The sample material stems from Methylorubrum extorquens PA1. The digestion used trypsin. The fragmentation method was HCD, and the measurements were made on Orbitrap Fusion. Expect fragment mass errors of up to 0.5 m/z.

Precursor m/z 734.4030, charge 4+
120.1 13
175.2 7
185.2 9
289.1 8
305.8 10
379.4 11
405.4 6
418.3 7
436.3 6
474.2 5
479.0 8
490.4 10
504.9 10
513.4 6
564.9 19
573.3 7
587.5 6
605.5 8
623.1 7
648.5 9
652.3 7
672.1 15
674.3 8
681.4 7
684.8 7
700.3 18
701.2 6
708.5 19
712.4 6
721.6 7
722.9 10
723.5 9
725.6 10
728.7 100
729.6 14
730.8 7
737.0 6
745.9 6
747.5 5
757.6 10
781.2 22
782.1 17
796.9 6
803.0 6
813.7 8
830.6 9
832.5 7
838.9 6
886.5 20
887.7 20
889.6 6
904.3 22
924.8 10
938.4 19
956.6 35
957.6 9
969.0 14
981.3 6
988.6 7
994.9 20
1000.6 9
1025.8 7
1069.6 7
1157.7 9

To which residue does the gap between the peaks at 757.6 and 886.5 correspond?
They sit 128.9 apart, and that matches glutamate (E) (residue mass 129.0).

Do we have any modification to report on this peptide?
No reportable modification.

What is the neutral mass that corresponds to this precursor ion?
By the relation M = (m/z − 1.00728) × 4, M is 2933.583 Da.

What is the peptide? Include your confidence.
RVTVGPFEIEFVPVAHSIPESNAVAIR (0.99)

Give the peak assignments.
imm. F	120.1
y1	175.2
b6++	305.8
b7++	379.4
y9++	479.0
b5	513.4
b10++	564.9
y14-H2O++	723.5
b7	757.6
y15++	781.2
y16++	830.6
b8	886.5
y17++	904.3
b17-H2O++	924.8
y9	956.6
y9 isotope	957.6
y18++	969.0
y10	1069.6

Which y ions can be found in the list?
y1, y9, y10, y15, y16, y17 and y18.

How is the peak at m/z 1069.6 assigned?
That peak, m/z 1069.6, is y10: the last 10 residues (IPESNAVAIR), charge 1+.

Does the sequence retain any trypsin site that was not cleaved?
1, namely after R1.